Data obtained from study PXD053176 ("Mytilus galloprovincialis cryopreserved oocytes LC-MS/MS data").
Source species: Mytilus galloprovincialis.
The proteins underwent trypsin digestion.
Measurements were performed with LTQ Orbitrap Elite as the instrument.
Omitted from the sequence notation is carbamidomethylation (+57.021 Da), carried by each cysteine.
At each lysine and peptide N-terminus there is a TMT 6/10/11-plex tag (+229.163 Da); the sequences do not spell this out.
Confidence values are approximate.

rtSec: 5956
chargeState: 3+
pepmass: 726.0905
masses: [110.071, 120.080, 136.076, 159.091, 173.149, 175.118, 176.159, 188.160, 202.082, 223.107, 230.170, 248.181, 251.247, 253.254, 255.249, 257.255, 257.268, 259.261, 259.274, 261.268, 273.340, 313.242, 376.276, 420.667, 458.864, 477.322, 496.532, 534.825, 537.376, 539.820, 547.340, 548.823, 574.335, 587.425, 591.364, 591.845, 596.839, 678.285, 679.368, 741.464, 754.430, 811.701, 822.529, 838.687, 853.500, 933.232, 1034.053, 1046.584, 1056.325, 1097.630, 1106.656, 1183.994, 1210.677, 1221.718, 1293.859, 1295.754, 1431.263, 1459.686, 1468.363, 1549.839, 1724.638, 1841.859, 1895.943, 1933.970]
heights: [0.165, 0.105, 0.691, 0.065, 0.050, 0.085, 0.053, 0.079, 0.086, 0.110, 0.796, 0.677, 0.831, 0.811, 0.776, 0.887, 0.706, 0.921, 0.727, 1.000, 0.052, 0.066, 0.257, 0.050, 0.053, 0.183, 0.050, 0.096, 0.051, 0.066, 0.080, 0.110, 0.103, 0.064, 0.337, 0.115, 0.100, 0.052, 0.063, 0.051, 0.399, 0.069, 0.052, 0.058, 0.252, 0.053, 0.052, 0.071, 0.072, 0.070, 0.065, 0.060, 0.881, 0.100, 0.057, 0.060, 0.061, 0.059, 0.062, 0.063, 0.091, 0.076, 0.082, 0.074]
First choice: KFSTSSNIVYNTK, secure, 99%
Modified residues: only the fixed ones; Chemical formula: C90[13C]12H165N20[15N]3O28; Backbone bonds with an ion: 8 of 12; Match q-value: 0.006; Protein: VWFD domain-containing protein (MGAL_10B092382A, A0A8B6HNF8); Protein positions: 816-828; Protein's organism: Mytilus galloprovincialis
Fragment matches:
| m/z | ion |
|---|---|
| 120.080 | Imm-F |
| 136.076 | Imm-Y |
| 230.170 | intact tag |
| 376.276 | y1 |
| 477.322 | y2 |
| 539.820 | b6-H2O^2 |
| 548.823 | b6^2 |
| 574.335 | y3-NH3 |
| 587.425 | b1 |
| 591.364 | y3 |
| 596.839 | b7-H2O^2 |
| 754.430 | y4 |
| 853.500 | y5 |
| 1210.677 | b7 |